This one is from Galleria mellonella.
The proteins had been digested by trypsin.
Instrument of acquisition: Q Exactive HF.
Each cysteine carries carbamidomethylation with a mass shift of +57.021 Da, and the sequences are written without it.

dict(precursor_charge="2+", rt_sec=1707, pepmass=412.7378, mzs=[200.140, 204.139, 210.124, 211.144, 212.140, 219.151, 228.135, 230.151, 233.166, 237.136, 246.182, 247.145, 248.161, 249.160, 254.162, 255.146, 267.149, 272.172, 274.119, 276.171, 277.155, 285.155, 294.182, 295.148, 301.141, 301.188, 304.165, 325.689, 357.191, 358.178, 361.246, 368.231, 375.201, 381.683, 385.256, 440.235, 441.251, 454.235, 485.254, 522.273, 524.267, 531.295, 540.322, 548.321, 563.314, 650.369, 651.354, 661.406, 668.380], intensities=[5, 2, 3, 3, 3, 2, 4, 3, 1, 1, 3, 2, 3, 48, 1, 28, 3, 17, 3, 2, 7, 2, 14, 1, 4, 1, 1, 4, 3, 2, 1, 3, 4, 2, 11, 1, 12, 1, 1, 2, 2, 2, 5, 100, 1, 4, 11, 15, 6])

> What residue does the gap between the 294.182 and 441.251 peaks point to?
Observed 147.069, residue mass 147.068, matched to phenylalanine (F).

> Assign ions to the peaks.
b3-H2O at 267.149, y2-H2O at 276.171, y2-NH3 at 277.155, b3 at 285.155, y2 at 294.182, y3 at 441.251, b5 at 531.295, y4 at 540.322, y5-NH3 at 651.354, y5 at 668.380

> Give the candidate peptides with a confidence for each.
{"GVQVFFK": "98%"}